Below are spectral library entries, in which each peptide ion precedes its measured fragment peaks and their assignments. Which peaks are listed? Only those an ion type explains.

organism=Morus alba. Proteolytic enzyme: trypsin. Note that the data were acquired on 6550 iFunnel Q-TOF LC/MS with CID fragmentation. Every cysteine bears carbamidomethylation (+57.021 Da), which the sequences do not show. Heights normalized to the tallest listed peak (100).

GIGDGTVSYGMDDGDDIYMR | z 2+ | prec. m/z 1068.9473
86.096 23 immonium L/I
175.118 69 y1
258.142 22 int(GTV)
306.156 52 y2
469.215 40 y3
483.225 23 b6-H2O
582.284 87 b7-H2O
582.312 49 y4
680.297 22 y5-NH3
687.333 26 b8
850.384 27 b9
889.392 26 b10-H2O
897.866 44 y16²⁺
983.899 27 y18²⁺
984.423 40 y8
1059.930 48 parent-H2O²⁺
1099.425 43 y9
1230.479 40 y10
1287.495 59 y11
1450.538 25 y12
1537.597 100 y13
Reliability: near certain